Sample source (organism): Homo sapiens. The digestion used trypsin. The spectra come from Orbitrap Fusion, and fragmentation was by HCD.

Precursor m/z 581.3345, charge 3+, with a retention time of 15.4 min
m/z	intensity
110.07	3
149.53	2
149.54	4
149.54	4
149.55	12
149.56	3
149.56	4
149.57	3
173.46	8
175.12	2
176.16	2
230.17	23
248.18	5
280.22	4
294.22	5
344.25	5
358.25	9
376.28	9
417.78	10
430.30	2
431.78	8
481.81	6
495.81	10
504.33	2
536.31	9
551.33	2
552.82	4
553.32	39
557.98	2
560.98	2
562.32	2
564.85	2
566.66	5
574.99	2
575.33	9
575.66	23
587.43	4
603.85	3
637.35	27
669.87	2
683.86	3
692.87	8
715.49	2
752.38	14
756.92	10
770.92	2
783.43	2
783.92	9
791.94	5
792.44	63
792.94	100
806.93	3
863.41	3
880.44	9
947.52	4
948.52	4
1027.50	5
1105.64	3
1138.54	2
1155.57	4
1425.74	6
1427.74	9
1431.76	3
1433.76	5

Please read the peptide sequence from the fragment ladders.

Since the precursor at m/z 581.3345 has charge 3+, its neutral mass is 1740.982 Da.

y series from the C-terminal end, starting value H2O + H+ (19.018):
y1 376.28: +357.26 = K(+229.16)
y2 536.31: +160.03 = C(+57.02)
y3 637.35: +101.04 = T
y4 752.38: +115.03 = D
y5 880.44: +128.06 = Q
y6 1027.50: +147.06 = F
y7 1155.57: +128.07 = Q
Last y ion to whole peptide (MH+): 586.42 = K(+229.16) with the terminal +229.16

Reading from the N-terminal end, the b series starts at a proton (1.007):
b1 587.43: +586.42 = K(+229.16) with the terminal +229.16
b2 715.49: +128.06 = Q
b? 1105.64: +390.15 = a gap, left open
Subtract the last b ion from the whole peptide (MH+, less water): 618.34 = a gap, left open

This spectrum was matched to (tmt)-K(tmt)QFQDTC(cam)K(tmt), which has a computed mass of 1740.980 Da.

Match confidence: 99%
What each peak is: 230.17: intact tag | 294.22: b1^2 | 358.25: b2^2 | 376.28: y1 | 431.78: b3^2 | 495.81: b4^2 | 536.31: y2 | 553.32: b5^2 | 575.33: prec-H2O^3 | 575.66: prec-NH3^3 | 587.43: b1 | 603.85: b6^2 | 637.35: y3 | 683.86: b7^2 | 715.49: b2 | 752.38: y4 | 863.41: y5-NH3 | 880.44: y5 | 1027.50: y6 | 1105.64: b5 | 1138.54: y7-NH3 | 1155.57: y7